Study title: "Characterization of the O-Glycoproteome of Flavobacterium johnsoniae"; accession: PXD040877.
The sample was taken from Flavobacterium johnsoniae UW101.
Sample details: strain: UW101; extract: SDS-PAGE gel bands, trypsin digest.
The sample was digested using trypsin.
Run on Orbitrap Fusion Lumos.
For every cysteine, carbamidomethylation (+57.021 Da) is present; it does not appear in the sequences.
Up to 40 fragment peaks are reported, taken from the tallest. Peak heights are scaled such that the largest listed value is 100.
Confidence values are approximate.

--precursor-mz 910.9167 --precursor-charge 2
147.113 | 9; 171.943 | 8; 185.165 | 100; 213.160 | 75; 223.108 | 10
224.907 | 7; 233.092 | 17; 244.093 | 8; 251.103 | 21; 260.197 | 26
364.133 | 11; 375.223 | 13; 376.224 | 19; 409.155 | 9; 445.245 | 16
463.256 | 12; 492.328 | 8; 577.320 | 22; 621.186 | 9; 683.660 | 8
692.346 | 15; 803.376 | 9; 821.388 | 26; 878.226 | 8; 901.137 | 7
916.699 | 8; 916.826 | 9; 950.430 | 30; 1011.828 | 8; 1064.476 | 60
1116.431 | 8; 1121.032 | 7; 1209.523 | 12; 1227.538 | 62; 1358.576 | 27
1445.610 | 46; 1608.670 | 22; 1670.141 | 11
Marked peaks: 147.113 [y1] | 185.165 [a2] | 213.160 [b2] | 223.108 [internal YS-CO] | 233.092 [internal YS-H2O] | 244.093 [internal NE] | 251.103 [internal YS] | 260.197 [y2] | 375.223 [y3] | 376.224 [b3] | 409.155 [internal MYN] | 445.245 [b4-H2O] | 463.256 [b4] | 577.320 [y5] | 692.346 [y6] | 803.376 [y7-H2O] | 821.388 [y7] | 950.430 [y8] | 1064.476 [y9] | 1209.523 [y10-H2O] | 1227.538 [y10] | 1358.576 [y11] | 1445.610 [y12] | 1608.670 [y13]
Suggested sequence: LVYSMYNEEDTTDLK - 99%
Elemental formula: C79H121N17O30S
Mass error: +0.1 ppm
Bonds covered: 12 of 14
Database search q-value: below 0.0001
Organism: Flavobacterium johnsoniae
Neutral mass: 1819.819 Da
Order not fixed by the main ion series: L1-V2